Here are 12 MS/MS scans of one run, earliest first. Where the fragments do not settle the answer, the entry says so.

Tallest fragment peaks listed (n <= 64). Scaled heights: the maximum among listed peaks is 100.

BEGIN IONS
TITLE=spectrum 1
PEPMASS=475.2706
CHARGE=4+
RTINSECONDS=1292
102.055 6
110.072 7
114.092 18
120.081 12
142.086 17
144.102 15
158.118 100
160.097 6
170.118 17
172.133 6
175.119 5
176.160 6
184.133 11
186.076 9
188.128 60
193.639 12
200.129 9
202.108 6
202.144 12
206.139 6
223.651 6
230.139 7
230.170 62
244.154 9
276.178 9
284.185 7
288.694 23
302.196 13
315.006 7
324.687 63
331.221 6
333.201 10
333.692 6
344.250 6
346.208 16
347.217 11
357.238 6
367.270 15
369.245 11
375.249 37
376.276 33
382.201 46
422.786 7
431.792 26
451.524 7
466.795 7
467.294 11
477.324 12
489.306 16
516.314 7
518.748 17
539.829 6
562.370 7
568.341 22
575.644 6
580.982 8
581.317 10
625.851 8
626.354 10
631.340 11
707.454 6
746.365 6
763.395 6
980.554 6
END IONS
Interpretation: [TMT6plex]-RFN[Deamidated]DGTDEK[TMT6plex]K[TMT6plex] (almost certain, 98%)
Mods: a TMT 6/10/11-plex tag on the N-terminus, deamidation on N3, a TMT 6/10/11-plex tag on K9 and a TMT 6/10/11-plex tag on K10
Explained intensity: 40%
Protein: ATP synthase F(1) complex subunit alpha, mitochondrial (Atp5f1a, Q03265)
Taxon: Mus musculus
Stretches of unproven order: F2-N3
Marked peaks:
102.055,imm E
120.081,imm F
193.639,b1++
230.170,intact tag
324.687,b3++
367.270,y2++
376.276,y1+
382.201,b4++
422.786,y3-H2O++
431.792,y3++
489.306,y4++
516.314,b2-NH3+
518.748,b7++
539.829,y5++
568.341,y6++
625.851,y7++
626.354,y7++ isotope
631.340,b3-NH3+
746.365,b4-NH3+
763.395,b4+

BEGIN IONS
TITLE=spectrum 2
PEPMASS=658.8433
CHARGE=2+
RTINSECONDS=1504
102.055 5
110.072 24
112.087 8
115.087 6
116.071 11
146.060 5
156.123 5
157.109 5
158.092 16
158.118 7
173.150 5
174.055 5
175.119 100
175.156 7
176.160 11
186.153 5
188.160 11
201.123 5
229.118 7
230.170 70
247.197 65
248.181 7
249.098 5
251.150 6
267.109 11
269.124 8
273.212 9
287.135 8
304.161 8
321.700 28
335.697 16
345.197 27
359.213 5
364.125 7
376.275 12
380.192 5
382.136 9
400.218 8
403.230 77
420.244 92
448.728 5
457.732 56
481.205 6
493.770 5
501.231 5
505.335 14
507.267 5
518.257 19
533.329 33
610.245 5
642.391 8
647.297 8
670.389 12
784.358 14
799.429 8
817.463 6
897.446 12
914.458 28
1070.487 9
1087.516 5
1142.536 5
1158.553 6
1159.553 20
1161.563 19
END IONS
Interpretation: [TMT6plex]-W[Trp->Kynurenin]IHEDVER (highly likely, 90%)
Mods: a TMT 6/10/11-plex tag on the N-terminus and oxidation to kynurenine on W1
Explained intensity: 68%
Protein: Calumenin (Calu, O35887)
Taxon: Mus musculus
Stretches of unproven order: none
Marked peaks:
102.055,imm E
110.072,imm H
112.087,imm R-NH3
157.109,y1-H2O+
158.092,y1-NH3+
175.119,y1+
201.123,int VE-CO
229.118,int VE
230.170,intact tag
249.098,int HE-H2O
251.150,int IH
267.109,int HE
287.135,y2-NH3+
304.161,y2+
364.125,int HED-H2O
380.192,int IHE
382.136,int HED
400.218,b4++
403.230,y3+
420.244,b1+
448.728,b5-H2O++
457.732,b5++
481.205,int HEDV
501.231,y4-NH3+
505.335,a2+
507.267,b6++
518.257,y4+
533.329,b2+
642.391,a3+
647.297,y5+
670.389,b3+
784.358,y6+
799.429,b4+
897.446,y7+
914.458,b5+

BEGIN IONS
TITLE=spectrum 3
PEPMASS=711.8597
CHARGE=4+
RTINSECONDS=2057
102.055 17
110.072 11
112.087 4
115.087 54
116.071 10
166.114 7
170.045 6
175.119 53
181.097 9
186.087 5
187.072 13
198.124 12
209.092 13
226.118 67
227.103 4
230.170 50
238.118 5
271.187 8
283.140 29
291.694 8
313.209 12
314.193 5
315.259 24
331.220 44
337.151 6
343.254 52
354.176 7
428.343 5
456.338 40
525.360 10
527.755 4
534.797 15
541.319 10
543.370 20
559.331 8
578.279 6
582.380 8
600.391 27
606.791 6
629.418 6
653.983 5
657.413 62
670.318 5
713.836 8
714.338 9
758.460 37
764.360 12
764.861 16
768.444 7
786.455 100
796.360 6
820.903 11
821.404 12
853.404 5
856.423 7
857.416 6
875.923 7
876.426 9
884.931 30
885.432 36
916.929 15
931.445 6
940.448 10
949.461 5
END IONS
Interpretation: [TMT6plex]-IISGGEPQGALTSTM[Oxidation]THNEDLDRR with an M+1 precursor (almost certain, 98%)
Mods: a TMT 6/10/11-plex tag on the N-terminus and oxidation on M15
Explained intensity: 79%
Protein: Coiled-coil domain-containing protein 93 (Ccdc93, Q7TQK5)
Taxon: Mus musculus
Stretches of unproven order: P7-Q8, G9-L11, T12-M15, H17-D20, L21-D22
Marked peaks:
102.055,imm E
110.072,imm H
112.087,imm R-NH3
166.114,y2++
175.119,y1+
186.087,int QG
187.072,int GE
198.124,int PQ-CO
209.092,int EP-H2O
226.118,int PQ
227.103,int EP
230.170,intact tag
283.140,int PQG
313.209,y2-H2O+
314.193,y2-NH3+
315.259,a1+
331.220,y2+
343.254,b1+
354.176,int PQGA
428.343,a2+
456.338,b2+
525.360,b3-H2O+
527.755,y8++
541.319,y4-H2O+
543.370,b3+
559.331,y4+
578.279,y9++
582.380,b4-H2O+
600.391,b4+
629.418,a5+
657.413,b5+
758.460,a6+
764.360,y13-CH4SO++
764.861,y13-CH4SO++ isotope
768.444,b6-H2O+
786.455,b6+
796.360,y13++
884.931,y16-CH4SO++
885.432,y16-CH4SO++ isotope
916.929,y16++

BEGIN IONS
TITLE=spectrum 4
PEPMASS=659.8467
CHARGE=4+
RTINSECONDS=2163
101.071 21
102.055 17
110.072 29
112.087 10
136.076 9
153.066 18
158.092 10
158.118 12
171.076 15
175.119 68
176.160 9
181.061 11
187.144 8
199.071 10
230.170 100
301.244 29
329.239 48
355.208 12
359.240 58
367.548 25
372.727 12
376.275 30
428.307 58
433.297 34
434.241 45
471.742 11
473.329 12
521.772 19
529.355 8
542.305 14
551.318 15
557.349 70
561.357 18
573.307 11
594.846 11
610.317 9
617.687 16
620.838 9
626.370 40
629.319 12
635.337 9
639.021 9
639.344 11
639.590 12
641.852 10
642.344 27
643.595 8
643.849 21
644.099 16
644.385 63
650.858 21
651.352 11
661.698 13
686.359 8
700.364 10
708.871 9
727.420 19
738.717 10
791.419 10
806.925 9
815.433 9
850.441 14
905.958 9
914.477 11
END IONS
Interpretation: [TMT6plex]-VVESM[Oxidation]QSTLDAEIRSRNDAIR with an M+1 precursor (about even, 50%); [TMT6plex]-VVESM[Oxidation]QSTLDAEIRSRNDALR with an M+1 precursor (about even, 50%)
Mass alone cannot separate the I and L versions.
Marked peaks for the first candidate:
101.071,imm Q
102.055,imm E
112.087,imm R-NH3
158.092,y1-NH3+
175.119,y1+
230.170,intact tag
301.244,a1+
329.239,b1+
359.240,y3+
367.548,y9+++
428.307,b2+
434.241,y11+++
529.355,a3+
542.305,y9-NH3++
557.349,b3+
626.370,b4-H2O+
641.852,y11-H2O++
642.344,y11-NH3++
643.595,parent-CH4SO++++
643.849,parent-CH4SO++++ isotope
644.099,parent-CH4SO++++ 2nd isotope
644.385,b4+
650.858,y11++
727.420,b5-CH4SO+
791.419,b5+
806.925,y14-NH3++
815.433,y14++
850.441,y15-NH3++
914.477,y16-NH3++

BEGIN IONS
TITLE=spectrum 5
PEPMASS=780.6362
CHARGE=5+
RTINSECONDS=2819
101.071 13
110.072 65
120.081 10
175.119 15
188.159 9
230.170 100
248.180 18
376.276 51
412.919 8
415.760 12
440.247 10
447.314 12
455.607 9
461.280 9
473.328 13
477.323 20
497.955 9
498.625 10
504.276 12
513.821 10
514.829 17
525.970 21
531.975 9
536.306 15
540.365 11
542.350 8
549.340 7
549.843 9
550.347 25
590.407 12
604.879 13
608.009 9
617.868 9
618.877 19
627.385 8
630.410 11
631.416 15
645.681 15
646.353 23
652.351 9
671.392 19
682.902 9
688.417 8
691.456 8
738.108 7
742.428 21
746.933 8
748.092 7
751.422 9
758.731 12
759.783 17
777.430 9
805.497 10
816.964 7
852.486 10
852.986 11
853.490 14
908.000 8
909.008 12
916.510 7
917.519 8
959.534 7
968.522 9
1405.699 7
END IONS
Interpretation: unidentified

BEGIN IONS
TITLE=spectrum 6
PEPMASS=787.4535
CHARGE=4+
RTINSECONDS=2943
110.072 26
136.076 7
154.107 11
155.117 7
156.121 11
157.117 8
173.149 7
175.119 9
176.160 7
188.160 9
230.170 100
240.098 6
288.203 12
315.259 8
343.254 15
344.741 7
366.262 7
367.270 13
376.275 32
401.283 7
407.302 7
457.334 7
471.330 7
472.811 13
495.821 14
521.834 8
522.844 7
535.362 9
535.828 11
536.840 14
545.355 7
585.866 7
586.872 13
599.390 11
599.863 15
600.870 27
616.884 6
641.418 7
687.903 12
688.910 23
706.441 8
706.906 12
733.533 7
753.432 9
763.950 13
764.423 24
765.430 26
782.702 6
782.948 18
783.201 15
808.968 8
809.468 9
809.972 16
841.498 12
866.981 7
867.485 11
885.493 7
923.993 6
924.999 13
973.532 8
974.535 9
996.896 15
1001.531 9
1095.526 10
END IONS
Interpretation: [TMT6plex]-IK[TMT6plex]LEQQ[Deamidated]VDDLEGSLEQEK[TMT6plex]K[TMT6plex] (about even, 45%); [TMT6plex]-IK[TMT6plex]LEQ[Deamidated]QVDDLEGSLEQEK[TMT6plex]K[TMT6plex] (about even, 40%); [TMT6plex]-IK[TMT6plex]LEQQVDDLEGSLEQEK[TMT6plex]K[TMT6plex] with an M+1 precursor (less likely, 10%)
Marked peaks for the first candidate:
230.170,intact tag
315.259,a1+
343.254,b1+
367.270,y2++
376.275,y1+
407.302,b3++
495.821,y4++
616.884,y6++
688.910,y8++
733.533,y2+
753.432,y9++
782.948,parent-H2O++++
783.201,parent-NH3++++
809.972,y10++
867.485,y11++
924.999,y12++
974.535,y13++

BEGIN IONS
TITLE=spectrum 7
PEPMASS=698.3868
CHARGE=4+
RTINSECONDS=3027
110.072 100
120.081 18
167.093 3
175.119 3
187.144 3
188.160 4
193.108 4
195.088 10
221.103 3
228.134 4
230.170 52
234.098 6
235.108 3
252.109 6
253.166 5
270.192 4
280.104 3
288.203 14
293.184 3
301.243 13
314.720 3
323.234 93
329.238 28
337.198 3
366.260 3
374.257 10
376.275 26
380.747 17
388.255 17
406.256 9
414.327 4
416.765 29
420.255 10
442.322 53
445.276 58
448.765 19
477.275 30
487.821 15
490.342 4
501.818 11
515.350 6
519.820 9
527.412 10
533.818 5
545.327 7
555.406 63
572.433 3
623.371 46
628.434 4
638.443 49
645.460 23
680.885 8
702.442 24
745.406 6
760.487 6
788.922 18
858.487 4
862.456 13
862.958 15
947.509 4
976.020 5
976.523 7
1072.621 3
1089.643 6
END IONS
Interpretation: [TMT6plex]-VLIM[Oxidation]HGGLFSEDGVTLDDIRK[TMT6plex] with an M+1 precursor (almost certain, 99%)
Mods: a TMT 6/10/11-plex tag on the N-terminus, oxidation on M4 and a TMT 6/10/11-plex tag on K21
Explained intensity: 79%
Protein: Serine/threonine-protein phosphatase 5 (Ppp5c, Q60676)
Taxon: Mus musculus
Stretches of unproven order: G13-V14, T15-D17, I19-R20
Marked peaks:
110.072,imm H
120.081,imm F
167.093,int HG-CO
195.088,int HG
228.134,int GGL
230.170,intact tag
235.108,int FS
252.109,int HGG
270.192,int IR
301.243,a1+
314.720,y3-NH3++
323.234,y3++
329.238,b1+
376.275,y1+
380.747,y4++
414.327,a2+
420.255,b5++
442.322,b2+
448.765,b6++
477.275,b7++
515.350,y2-NH3+
527.412,a3+
533.818,b8++
545.327,y7++
555.406,b3+
623.371,y9++
628.434,y3-NH3+
638.443,b4-CH4SO+
645.460,y3+
680.885,y10++
702.442,b4+
745.406,y11++
760.487,y4+
788.922,y12++
858.487,y5-NH3+
862.456,y13++
862.958,y13++ isotope
947.509,y15++
976.020,y16++
976.523,y16++ isotope
1072.621,y7-NH3+
1089.643,y7+

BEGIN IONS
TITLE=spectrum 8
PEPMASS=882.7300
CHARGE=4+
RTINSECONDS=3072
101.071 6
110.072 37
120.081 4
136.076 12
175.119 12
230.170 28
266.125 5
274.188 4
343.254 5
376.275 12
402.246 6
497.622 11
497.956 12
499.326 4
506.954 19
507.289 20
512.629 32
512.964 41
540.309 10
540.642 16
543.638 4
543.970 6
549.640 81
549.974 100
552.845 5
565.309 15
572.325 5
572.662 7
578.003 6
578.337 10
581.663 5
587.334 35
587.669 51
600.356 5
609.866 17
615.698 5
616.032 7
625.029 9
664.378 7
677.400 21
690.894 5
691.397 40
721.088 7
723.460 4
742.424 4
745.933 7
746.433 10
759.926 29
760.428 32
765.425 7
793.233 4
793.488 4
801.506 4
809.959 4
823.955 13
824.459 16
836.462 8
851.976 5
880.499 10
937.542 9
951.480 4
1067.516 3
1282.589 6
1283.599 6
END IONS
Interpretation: [TMT6plex]-IQEFK[TMT6plex]GGYHQLIIASVTDDDATVYQVR with an M+3 precursor (almost certain, 99%)
Mods: a TMT 6/10/11-plex tag on the N-terminus and a TMT 6/10/11-plex tag on K5
Explained intensity: 69%
Protein: Titin (Ttn, A2ASS6)
Taxon: Mus musculus
Stretches of unproven order: Q2-E3, F4-K5, I13-V16, T17-D20
Marked peaks:
101.071,imm Q
110.072,imm H
120.081,imm F
136.076,imm Y
175.119,y1+
230.170,intact tag
266.125,int HQ
274.188,y2+
343.254,b1+
402.246,y3+
506.954,b9+++
507.289,b9+++ isotope
549.640,b10+++
549.974,b10+++ isotope
552.845,b5++
565.309,y4+
587.334,b11+++
587.669,b11+++ isotope
600.356,b3+
609.866,b7++
625.029,b12+++
664.378,y5+
691.397,b8++
759.926,b9++
760.428,b9++ isotope
765.425,y6+
823.955,b10++
824.459,b10++ isotope
836.462,y7+
880.499,b11++
1282.589,y11+
1283.599,y11+ isotope

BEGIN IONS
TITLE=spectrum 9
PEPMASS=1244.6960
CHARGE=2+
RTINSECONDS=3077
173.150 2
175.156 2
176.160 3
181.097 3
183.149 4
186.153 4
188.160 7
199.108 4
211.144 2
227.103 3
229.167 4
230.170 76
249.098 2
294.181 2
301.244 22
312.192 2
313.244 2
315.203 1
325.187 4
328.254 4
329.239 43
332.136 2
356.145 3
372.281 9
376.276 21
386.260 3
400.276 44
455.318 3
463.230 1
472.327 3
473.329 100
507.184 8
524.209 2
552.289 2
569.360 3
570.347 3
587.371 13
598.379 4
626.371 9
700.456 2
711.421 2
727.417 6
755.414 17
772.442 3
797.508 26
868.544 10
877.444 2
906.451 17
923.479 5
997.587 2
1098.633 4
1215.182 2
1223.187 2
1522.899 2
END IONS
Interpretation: no confident match

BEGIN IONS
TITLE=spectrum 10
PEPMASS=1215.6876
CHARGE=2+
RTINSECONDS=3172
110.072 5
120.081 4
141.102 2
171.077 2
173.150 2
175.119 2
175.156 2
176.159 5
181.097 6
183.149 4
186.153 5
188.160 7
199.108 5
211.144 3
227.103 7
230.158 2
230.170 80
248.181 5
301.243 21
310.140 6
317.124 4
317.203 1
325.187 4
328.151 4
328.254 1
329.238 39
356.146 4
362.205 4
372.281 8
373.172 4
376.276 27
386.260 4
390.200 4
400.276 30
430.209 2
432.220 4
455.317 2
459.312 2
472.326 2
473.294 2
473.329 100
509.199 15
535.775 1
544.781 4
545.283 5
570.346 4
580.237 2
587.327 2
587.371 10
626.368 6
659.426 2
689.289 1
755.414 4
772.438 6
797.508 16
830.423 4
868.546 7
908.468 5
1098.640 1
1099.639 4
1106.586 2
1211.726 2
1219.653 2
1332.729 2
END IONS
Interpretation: [TMT6plex]-VAPEEH[Oxidation]PTLLTEAPLNPK[TMT6plex] (more likely than not, 70%)
Marked peaks:
110.072,imm H
181.097,int PT-H2O
183.149,int PL-CO
199.108,int PT
211.144,int PL
227.103,int PE
230.170,intact tag
301.243,a1+
325.187,int PLN
329.238,b1+
356.146,int PEE
372.281,a2+
376.276,y1+
400.276,b2+
455.317,y2-H2O+
473.329,y2+
509.199,int PEEH[Oxidation]
570.346,y3-NH3+
587.371,y3+
626.368,b4+
755.414,b5+
797.508,y5+
868.546,y6+
908.468,b6+
1098.640,y8+
1211.726,y9+
1219.653,b9+
1332.729,b10+

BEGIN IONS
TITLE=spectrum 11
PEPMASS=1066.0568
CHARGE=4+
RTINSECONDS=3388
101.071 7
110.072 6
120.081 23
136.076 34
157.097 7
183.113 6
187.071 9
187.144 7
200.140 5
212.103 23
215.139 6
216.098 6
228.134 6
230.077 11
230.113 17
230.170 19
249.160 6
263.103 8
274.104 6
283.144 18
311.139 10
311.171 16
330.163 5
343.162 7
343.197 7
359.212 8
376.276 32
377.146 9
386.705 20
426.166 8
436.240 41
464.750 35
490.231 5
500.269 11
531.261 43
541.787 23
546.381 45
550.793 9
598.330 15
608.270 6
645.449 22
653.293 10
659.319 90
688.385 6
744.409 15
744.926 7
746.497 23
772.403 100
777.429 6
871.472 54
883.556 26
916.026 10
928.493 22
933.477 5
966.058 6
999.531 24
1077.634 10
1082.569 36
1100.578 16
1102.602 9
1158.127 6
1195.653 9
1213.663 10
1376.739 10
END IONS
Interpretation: [TMT6plex]-EGDQIVGATIYFDNLQSGEVTQLLNTM[Oxidation]GHHTVGLK[TMT6plex] with an M+1 precursor (highly likely, 85%)
Mods: a TMT 6/10/11-plex tag on the N-terminus, oxidation on M27 and a TMT 6/10/11-plex tag on K35
Explained intensity: 77%
Protein: AHNAK nucleoprotein (Ahnak, E9Q616)
Taxon: Mus musculus
Stretches of unproven order: G2-D3, Y11-M27, G28-H29, G33-L34
Marked peaks:
101.071,imm Q
110.072,imm H
120.081,imm F
136.076,imm Y
157.097,int VG
187.071,int GE
187.144,int TI-CO
200.140,int NL-CO
212.103,int TQ-H2O
215.139,int TI
216.098,int QS
228.134,int NL
230.077,int DN
230.113,int TQ
230.170,intact tag
263.103,int FD
274.104,int SGE
283.144,int YF-CO
311.139,int YF
330.163,int EVT
343.162,int DNL
343.197,int TQL
359.212,b1+
376.276,y1+
377.146,int FDN
426.166,int YFD
490.231,int FDNL
531.261,b3+
546.381,y3+
645.449,y4+
659.319,b4+
744.409,a5+
746.497,y5+
772.403,b5+
871.472,b6+
883.556,y6+
928.493,b7+
999.531,b8+
1077.634,y8+
1082.569,b9-H2O+
1100.578,b9+
1195.653,b10-H2O+
1213.663,b10+

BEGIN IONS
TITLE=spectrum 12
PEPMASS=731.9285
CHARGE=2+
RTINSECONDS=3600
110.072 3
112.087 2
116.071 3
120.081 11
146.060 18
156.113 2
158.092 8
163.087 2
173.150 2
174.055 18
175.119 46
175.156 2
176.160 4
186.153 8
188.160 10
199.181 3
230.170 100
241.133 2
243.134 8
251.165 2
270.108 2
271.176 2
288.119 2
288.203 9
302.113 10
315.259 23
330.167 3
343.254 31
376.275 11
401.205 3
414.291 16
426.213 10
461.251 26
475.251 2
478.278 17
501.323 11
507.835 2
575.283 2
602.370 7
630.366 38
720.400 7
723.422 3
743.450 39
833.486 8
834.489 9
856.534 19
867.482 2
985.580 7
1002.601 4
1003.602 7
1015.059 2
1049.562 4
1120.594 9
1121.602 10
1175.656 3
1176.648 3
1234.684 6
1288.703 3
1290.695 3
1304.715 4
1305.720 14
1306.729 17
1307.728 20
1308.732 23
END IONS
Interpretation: [TMT6plex]-LASELLEW[Trp->Kynurenin]IR (highly likely, 90%)
Mods: a TMT 6/10/11-plex tag on the N-terminus and oxidation to kynurenine on W8
Explained intensity: 65%
Stretches of unproven order: none
Marked peaks:
112.087,imm R-NH3
158.092,y1-NH3+
175.119,y1+
230.170,intact tag
243.134,int EL
270.108,int ASE-H2O
271.176,y2-NH3+
288.119,int ASE
288.203,y2+
315.259,a1+
330.167,int SEL
343.254,b1+
401.205,int ASEL
414.291,b2+
461.251,y3-NH3+
478.278,y3+
501.323,b3+
602.370,a4+
630.366,b4+
720.400,y5+
743.450,b5+
833.486,y6+
856.534,b6+
985.580,b7+
1049.562,y8+
1120.594,y9+
1121.602,y9+ isotope
1175.656,b8+

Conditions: In terms of species, the sample is from Mus musculus. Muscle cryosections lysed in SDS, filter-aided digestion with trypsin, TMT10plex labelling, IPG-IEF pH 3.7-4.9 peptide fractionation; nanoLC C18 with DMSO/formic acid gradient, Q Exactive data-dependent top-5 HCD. Sample conditions: strain: C57BL/6 background; material: tibialis anterior muscle; health: mixed: healthy and Duchenne muscular dystrophy models; multiplexed genotypes: wild type, mdx, mdx52 (3 mice each); fraction: IEF fraction 63. The digest was prepared with trypsin. Data were collected with HCD fragmentation on Q Exactive.